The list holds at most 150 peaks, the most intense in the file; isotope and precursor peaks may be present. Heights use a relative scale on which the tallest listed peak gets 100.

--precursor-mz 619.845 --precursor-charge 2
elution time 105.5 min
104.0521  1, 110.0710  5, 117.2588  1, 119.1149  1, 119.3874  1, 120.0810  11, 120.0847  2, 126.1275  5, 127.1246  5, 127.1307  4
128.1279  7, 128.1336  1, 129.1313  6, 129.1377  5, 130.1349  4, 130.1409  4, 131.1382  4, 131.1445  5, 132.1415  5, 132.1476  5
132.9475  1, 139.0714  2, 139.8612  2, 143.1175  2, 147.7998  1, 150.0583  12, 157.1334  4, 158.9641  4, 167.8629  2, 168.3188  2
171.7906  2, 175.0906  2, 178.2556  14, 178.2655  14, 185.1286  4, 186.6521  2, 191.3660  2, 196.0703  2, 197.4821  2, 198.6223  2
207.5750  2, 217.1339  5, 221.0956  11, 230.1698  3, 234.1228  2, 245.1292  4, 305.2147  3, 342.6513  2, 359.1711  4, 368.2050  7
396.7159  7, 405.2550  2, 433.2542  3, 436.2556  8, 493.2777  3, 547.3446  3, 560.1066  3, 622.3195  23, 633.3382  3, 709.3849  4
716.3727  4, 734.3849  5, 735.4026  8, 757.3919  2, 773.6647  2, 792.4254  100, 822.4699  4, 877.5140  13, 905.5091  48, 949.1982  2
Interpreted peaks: [(150.0583, "y1"), (221.0956, "y2"), (436.2556, "b1"), (493.2777, "b2"), (622.3195, "b3"), (735.4026, "b4"), (792.4254, "b5"), (905.5091, "b6"), (877.5140, "a6"), (157.1334, "int LA-CO"), (185.1286, "int LA"), (104.0521, "imm M"), (305.2147, "whole tag"), (126.1275, "reporter"), (127.1246, "reporter"), (127.1307, "reporter"), (128.1279, "reporter"), (128.1336, "reporter"), (129.1313, "reporter"), (129.1377, "reporter"), (130.1349, "reporter"), (130.1409, "reporter"), (131.1382, "reporter"), (131.1445, "reporter"), (132.1415, "reporter"), (132.1476, "reporter")]
Best match: [TMTpro]-MGELGLLAM - 99%
PTMs: a TMTpro tag on the N-terminus | Molecular formula: C48[13C]7H96N10[15N]2O15S2 | Share of listed intensity explained: 66% | Peptide ends: one end was not made by the enzyme | Order taken from the database: none

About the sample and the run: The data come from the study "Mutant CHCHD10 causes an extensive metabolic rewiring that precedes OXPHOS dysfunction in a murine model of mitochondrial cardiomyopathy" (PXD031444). The origin of the sample is Mus musculus. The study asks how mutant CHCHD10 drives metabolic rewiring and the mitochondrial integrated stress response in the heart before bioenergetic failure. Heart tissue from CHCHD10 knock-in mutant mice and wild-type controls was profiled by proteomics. The sample: material: heart. Digested with trypsin. Measured on Orbitrap Fusion Lumos (HCD).